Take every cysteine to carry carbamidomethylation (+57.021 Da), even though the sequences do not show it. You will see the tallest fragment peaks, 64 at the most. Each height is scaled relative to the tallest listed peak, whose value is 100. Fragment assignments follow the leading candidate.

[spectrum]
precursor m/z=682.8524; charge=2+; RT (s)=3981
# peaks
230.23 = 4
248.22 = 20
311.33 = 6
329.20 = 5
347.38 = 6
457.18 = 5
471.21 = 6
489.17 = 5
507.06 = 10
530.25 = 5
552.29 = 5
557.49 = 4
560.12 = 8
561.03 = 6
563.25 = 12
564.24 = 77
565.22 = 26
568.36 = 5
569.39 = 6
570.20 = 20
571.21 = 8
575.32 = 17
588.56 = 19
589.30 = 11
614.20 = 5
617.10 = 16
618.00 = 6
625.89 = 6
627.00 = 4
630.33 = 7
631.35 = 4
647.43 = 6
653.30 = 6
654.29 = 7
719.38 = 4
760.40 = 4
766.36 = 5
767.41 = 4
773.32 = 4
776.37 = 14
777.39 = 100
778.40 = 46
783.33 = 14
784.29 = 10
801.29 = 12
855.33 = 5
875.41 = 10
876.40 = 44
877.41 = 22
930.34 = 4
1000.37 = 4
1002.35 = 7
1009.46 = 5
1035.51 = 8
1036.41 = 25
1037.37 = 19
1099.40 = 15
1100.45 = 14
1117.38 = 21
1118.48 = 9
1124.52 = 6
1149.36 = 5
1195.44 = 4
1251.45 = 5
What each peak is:
mz,ion
248.22,y2
507.06,y4
564.24,y5
777.39,y7
876.40,y8
1036.41,y9
569.39,y10++
1251.45,y12
801.29,b8
1117.38,b11
760.40,y7-NH3
471.21,b5-H2O
570.20,b6-H2O
783.33,b8-H2O
1000.37,b10-H2O
1099.40,b11-H2O
773.32,a8
565.22,y5 13C
571.21,b6-H2O 13C
778.40,y7 13C
877.41,y8 13C
1037.37,y9 13C
1118.48,b11 13C
Ranked matches:
1) LGGTCVNVGCVPK(+4.03) (firm)
Modifications: a SILAC label on K13
Elemental formula: C56H93[2H]4N17O18S2
Theoretical neutral mass: 1363.6890 Da
Share of listed intensity explained: 64%
Bonds covered: 8 of 12
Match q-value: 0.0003
From protein: Glutathione reductase, mitochondrial (GSR, P00390)
Protein positions: 98-110

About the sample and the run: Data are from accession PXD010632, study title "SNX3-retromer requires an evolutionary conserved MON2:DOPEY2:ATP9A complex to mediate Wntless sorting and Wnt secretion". The sample originates from Homo sapiens. The sample: strain: RPE-1; material: cell lysate; extract: GFP nanotrap immunoprecipitation; silac channels: GFP (light), GFP-SNX3 (medium), GFP-SNX12 (heavy). The peptides result from digestion with trypsin. Setup: LTQ Orbitrap Velos, CID. Fragment m/z values are accurate only to about 0.5.